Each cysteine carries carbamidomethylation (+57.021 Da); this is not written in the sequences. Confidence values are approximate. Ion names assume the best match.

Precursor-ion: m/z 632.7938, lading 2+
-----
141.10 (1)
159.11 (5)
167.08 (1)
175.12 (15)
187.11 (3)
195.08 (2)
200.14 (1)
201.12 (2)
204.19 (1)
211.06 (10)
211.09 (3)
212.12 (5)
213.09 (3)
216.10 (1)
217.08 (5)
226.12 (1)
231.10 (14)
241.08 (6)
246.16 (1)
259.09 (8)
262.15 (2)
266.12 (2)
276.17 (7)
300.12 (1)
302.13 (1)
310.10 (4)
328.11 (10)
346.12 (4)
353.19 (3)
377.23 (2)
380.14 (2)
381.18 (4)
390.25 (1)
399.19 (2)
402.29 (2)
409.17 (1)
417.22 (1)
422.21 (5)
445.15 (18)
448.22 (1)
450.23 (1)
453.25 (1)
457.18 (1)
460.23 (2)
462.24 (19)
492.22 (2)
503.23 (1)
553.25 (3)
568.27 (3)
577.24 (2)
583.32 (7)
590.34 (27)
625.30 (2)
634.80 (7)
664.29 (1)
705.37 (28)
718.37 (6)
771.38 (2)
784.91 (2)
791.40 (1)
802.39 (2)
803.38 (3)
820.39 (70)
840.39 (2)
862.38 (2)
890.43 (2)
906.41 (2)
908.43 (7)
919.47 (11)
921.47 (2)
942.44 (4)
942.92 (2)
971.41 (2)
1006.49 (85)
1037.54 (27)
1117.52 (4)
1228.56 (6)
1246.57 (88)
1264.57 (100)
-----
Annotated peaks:
y1 +R: 175.12
y2 +T: 276.17
y3 +W: 462.24
y4 +K: 590.34
y5 +D: 705.37
y5^2: 353.19
y6 +D: 820.39
y7 +V: 919.47
y7^2: 460.23
y8 +S: 1006.49
y9^2 +E: 568.27
b2 +EE: 259.09
b3 +S: 346.12
y6-H2O: 802.39
y9-H2O: 1117.52
b2-H2O: 241.08
b3-H2O: 328.11
b8-H2O: 971.41
a2: 231.10
p: 1264.57
internal-SV-CO: 159.11
internal-SV: 187.11
internal-ES: 217.08
internal-SVD: 302.13
Matches:
  EESVDDKWTR, 99%
Modified residues: none | Precursor error: -0.1 ppm | Intensity explained: 62% | Protein match: Glutamyl aminopeptidase (ENPEP, Q07075) | Residues whose order the peaks leave open: none

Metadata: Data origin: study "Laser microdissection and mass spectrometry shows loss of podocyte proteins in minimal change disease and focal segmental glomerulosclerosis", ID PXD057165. Sample origin: Homo sapiens. Observational proteomic study comparing podocyte proteins in laser-microdissected glomeruli from kidney biopsies of adults with minimal change disease and primary focal segmental glomerulosclerosis against membranous nephropathy (proteinuric control) and time-zero kidney transplant biopsies (nonproteinuric control). Each case was processed and analysed separately by label-free LC-MS/MS. Recorded for this sample: material: kidney glomeruli (laser-microdissected, FFPE biopsy); clinical group: control (time zero kidney transplant). The digest was prepared with trypsin. Data acquired on Q Exactive.